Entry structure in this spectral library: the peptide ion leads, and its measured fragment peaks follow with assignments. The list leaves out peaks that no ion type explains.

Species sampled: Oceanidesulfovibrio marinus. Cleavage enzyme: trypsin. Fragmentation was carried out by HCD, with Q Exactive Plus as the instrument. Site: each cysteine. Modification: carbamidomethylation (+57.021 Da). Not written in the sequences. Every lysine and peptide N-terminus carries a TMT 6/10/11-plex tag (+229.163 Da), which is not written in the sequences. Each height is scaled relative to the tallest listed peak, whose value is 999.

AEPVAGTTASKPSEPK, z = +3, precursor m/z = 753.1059
230.1698 638 tag ion
273.2114 93 a1
301.2066 282 b1
376.2744 96 y1
402.2537 144 a2
430.2490 999 b2
473.3277 703 y2
572.3583 120 y6²⁺
584.3593 29 y3-H2O
602.3726 44 y3
615.8757 119 y7²⁺
626.3691 93 b4
651.3939 60 y8²⁺
689.4033 47 y4
697.4064 105 b5
701.9182 60 y9²⁺
727.4224 86 b11-H2O²⁺
736.4292 849 b11²⁺
743.9342 31 y10-NH3²⁺
747.1022 212 precursor-H2O³⁺
780.9511 91 y11²⁺
786.4547 751 y5
816.4733 106 y12²⁺
828.4747 47 b13²⁺
855.4791 34 b7
866.0065 32 y13²⁺
892.9922 320 b14²⁺
914.5310 722 y14²⁺
970.0520 54 y15-H2O²⁺
979.0516 110 y15²⁺
1027.5670 40 b9
1114.5916 31 b10
1230.7513 41 y7
ID confidence: 99%

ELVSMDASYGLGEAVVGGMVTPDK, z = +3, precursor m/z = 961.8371
136.0756 330 imm(Y)
171.1127 72 int. GL
187.0711 103 int. DA
199.1075 72 int. TP
201.0869 56 int. EA
201.1232 62 int. VT
230.1699 194 tag ion
258.1081 165 int. GEA
300.1544 65 int. LGE
345.1578 64 int. VGGM
357.1761 148 int. GLGE
376.2750 525 y1
571.3647 204 b3
588.3548 999 y3
658.3958 71 b4
689.4030 541 y4
788.4709 270 y5
904.4644 135 b6
919.5116 89 y6
975.5020 173 b7
976.5273 272 y7
1033.5541 367 y8
1044.5222 120 b8-H2O
1062.5298 163 b8
1132.6233 205 y9
1207.5911 110 b9-H2O
1225.5959 110 b9
1282.6172 168 b10
1395.6991 73 b11
ID confidence: 99%

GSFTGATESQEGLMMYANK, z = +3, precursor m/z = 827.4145
102.0553 102 imm(E)
104.0532 124 imm(M)
136.0755 133 imm(Y)
216.0975 184 int. SQ
230.1700 774 tag ion
231.0973 66 int. TE
258.1085 125 int. QE
263.0883 78 int. MM
315.1294 177 int. QEG
327.1297 78 int. ESQ-H2O
345.1396 124 int. ESQ
376.2751 670 y1
402.1618 127 int. SQEG
490.3180 723 y2
521.2914 127 b3
561.3553 999 y3
594.3478 66 a4
622.3388 179 b4
679.3589 143 b5
707.3942 72 y4-NH3
724.4187 882 y4
750.3979 491 b6
833.4332 104 b7-H2O
851.4456 258 b7
855.4592 644 y5
980.4887 483 b8
986.4997 359 y6
1067.5187 211 b9
1156.6072 155 y8
1381.6456 196 b12
ID confidence: 99%